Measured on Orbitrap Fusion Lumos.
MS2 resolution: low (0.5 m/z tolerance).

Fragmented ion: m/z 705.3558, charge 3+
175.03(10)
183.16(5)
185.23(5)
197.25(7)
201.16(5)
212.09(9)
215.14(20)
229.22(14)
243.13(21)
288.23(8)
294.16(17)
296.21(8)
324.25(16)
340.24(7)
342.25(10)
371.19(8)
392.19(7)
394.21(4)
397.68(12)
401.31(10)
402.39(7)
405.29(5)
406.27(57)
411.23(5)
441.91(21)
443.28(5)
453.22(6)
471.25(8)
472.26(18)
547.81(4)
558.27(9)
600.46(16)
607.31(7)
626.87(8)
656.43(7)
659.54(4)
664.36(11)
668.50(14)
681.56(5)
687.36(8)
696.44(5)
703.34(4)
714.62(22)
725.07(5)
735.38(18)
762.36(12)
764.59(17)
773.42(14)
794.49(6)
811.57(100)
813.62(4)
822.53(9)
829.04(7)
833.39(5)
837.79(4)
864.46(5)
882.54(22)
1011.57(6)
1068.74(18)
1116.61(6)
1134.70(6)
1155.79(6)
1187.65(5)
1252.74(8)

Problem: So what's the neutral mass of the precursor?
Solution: Neutral mass = 3 × (m/z − 1.00728) = 2113.046 Da.

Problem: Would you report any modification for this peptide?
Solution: Yep: phosphorylation on T7.

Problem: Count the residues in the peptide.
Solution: 19 residues long.

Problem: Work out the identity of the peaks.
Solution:
175.03 → y(1) +R
288.23 → y(2) +L
401.31 → y(3) +L
201.16 → y(3)²⁺
472.26 → y(4) +A
600.46 → y(5) +Q
714.62 → y(6) +N
811.57 → y(7) +P
406.27 → y(7)²⁺
882.54 → y(8) +A
441.91 → y(8)²⁺
1011.57 → y(9) +E
1068.74 → y(10) +G
1155.79 → y(11) +S
1252.74 → y(12) +P
626.87 → y(12)²⁺
822.53 → y(15)²⁺ +PLT(ph)
243.13 → b(2) +EL
342.25 → b(3) +V
471.25 → b(4) +E
681.56 → b(6) +PL
696.44 → y(6)-H2O
794.49 → y(7)-NH3
668.50 → y(13)-H3PO4²⁺
725.07 → y(14)-H3PO4²⁺
324.25 → b(3)-H2O
453.22 → b(4)-H2O
664.36 → b(6)-NH3
1134.70 → b(11)-H3PO4
215.14 → a(2)
443.28 → a(4)

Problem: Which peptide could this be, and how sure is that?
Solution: ELVEPLT(ph)PSGEAPNQALLR 98%

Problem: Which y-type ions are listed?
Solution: y1, y2, y3, y4, y5, y6, y7, y8, y9, y10, y11, y12 and y15.